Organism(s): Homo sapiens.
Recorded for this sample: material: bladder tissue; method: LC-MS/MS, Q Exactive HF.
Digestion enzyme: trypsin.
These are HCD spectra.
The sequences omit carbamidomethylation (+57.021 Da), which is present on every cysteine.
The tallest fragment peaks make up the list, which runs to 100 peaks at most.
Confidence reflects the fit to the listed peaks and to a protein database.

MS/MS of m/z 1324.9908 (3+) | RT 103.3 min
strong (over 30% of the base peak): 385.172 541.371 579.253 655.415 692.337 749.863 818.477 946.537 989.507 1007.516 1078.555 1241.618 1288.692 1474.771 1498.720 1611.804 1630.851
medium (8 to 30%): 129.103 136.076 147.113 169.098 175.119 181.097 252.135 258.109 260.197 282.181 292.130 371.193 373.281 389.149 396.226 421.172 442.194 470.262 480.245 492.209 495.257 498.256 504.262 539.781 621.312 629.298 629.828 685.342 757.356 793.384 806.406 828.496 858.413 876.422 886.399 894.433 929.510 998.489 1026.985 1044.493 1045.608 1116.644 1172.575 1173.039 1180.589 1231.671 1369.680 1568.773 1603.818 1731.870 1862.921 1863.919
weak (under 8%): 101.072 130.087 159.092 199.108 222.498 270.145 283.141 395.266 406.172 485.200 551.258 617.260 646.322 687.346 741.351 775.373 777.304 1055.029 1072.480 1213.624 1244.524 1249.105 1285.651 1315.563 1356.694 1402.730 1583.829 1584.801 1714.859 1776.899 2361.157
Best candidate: (ac)-GGASEHITTLAYQELPTADLMQEWGDAVQYNPAIIK
Posterior probability: 90%
Modifications: acetylation on the N-terminus
Elemental formula: C177H270N44O58S
Monoisotopic mass: 3971.9251 Da
Precursor mass error: +6.4 ppm
Share of listed intensity explained: 40%
Bonds covered: 16 of 35
Source protein: Complement component C8 beta chain (C8B, P07358)
Species: Homo sapiens
Peak annotations: y(5) = 541.371, y(12) = 1288.692, internal PTAD = 385.172, y(8) = 946.537, y(13) = 1474.771, y(6) = 655.415, y(7) = 818.477, y(9) = 1045.608, y(2) = 260.197, internal PTADL = 498.256, y(10) = 1116.644, y(14) = 1603.818, y(11) = 1231.671, y(3) = 373.281, y(1) = 147.113, imm. Y = 136.076, internal PAI = 282.181, internal PTADLM = 629.298, y(15) = 1731.870, y(8)-NH3 = 929.510, y(16) M+1 = 1863.919, y(21)++ = 1180.589, y(1)-H2O = 129.103, internal YQE = 421.172, internal MQE = 389.149, internal QEL = 371.193, internal PTA-H2O = 252.135, y(16) = 1862.921, internal NPAI = 396.226, internal AYQE = 492.209, y(15)-NH3 = 1714.859, y(1)-NH3 = 130.087, internal PAII = 395.266, internal NPA = 283.141, imm. Q = 101.072, internal PTA = 270.145, imm. W = 159.092, internal QYN = 406.172